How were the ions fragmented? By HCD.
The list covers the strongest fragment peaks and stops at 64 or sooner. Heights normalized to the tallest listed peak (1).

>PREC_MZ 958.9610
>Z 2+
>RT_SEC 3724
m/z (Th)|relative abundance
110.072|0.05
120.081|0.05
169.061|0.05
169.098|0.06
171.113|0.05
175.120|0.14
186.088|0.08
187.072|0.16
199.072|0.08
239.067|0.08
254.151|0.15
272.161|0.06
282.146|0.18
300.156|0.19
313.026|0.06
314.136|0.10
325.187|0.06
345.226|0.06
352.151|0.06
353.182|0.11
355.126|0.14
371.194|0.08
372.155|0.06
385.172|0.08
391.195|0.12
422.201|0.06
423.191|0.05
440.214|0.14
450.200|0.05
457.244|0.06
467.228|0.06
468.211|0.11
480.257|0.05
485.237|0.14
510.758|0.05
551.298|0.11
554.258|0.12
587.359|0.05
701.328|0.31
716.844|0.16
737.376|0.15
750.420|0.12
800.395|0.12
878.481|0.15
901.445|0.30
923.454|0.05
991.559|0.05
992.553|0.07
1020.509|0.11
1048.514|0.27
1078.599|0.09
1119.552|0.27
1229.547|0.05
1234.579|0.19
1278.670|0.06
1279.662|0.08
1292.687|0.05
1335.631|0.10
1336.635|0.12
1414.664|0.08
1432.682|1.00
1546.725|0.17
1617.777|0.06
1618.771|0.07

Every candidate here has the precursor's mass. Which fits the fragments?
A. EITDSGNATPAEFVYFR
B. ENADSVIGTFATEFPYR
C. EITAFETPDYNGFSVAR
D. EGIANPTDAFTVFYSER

Answer: D
b and y ions that find a matching peak: 2 for A, 2 for B, 2 for C and 17 for D.

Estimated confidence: confident, 99%
Peak labels: 175.120 (y1), 391.195 (y3), 554.258 (y4), 701.328 (y5), 800.395 (y6), 901.445 (y7), 1048.514 (y8), 1119.552 (y9), 1234.579 (y10), 1335.631 (y11), 1432.682 (y12), 716.844 (y12^2), 1546.725 (y13), 187.072 (b2), 300.156 (b3), 371.194 (b4), 485.237 (b5), 1414.664 (y12-18), 169.061 (b2-18), 282.146 (b3-18), 353.182 (b4-18), 467.228 (b5-18), 468.211 (b5-17), 272.161 (a3), 457.244 (a5), 171.113 (GI internal), 186.088 (AN internal), 314.136 (PTD internal), 385.172 (PTDA internal), 120.081 (imm F), 1336.635 (y11 iso1)